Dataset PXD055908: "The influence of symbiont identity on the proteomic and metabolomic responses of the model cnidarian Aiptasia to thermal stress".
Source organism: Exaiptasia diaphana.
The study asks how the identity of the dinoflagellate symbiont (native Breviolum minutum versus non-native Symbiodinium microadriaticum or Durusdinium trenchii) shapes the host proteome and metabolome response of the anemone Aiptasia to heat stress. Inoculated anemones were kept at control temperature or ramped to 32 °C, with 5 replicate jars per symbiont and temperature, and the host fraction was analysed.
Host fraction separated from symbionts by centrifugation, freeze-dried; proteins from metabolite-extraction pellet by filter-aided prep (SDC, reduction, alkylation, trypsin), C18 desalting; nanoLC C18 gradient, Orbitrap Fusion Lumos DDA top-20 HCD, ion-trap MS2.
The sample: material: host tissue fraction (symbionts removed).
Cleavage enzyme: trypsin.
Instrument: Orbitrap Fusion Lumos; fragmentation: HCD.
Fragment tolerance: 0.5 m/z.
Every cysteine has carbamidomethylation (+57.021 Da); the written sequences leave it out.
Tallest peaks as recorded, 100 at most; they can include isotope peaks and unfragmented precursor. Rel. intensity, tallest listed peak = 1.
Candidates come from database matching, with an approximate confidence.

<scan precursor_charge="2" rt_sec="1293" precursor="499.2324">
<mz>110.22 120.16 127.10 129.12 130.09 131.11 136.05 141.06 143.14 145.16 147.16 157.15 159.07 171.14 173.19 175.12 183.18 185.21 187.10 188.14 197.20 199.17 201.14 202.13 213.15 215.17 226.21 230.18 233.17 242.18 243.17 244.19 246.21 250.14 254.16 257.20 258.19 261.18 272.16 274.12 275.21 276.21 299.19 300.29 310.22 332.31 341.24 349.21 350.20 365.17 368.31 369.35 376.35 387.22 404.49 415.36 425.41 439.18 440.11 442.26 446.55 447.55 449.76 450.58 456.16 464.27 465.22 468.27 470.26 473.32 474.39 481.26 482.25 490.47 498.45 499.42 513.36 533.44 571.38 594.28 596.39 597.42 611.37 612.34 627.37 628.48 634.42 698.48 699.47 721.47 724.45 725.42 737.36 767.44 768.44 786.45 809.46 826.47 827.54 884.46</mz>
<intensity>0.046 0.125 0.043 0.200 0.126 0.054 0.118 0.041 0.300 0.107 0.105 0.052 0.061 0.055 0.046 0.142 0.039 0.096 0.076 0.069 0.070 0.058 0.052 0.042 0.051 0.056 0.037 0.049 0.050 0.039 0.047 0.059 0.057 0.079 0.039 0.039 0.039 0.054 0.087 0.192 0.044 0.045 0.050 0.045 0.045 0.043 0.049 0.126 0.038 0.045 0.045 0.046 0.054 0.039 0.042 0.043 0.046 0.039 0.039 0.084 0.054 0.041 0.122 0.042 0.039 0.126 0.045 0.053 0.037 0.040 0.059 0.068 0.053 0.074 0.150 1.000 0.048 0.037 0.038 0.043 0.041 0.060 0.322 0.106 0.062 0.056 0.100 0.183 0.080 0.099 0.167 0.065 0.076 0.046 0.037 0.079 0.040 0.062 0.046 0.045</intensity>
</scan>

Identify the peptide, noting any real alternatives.
1) SGEIFDSSR (confident, 99%)

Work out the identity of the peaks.
y1 at 175.12 | y3 at 349.21 | y4 at 464.27 | y5 at 611.37 | y6 at 724.45 | b2 at 145.16 | b3 at 274.12 | b4 at 387.22 | y1-H2O at 157.15 | y2-H2O at 244.19 | y5-NH3 at 594.28 | b2-H2O at 127.10 | a3 at 246.21 | parent-H2O 2+ at 490.47 | imm F at 120.16 | y3 isotope at 350.20 | y4 isotope at 465.22 | y5 isotope at 612.34 | y6 isotope at 725.42

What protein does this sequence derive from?
Uncharacterized protein (A0A913XFM2), residues 173 to 181.

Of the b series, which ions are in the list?
b2, b3 and b4.

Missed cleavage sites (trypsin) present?
Zero missed sites.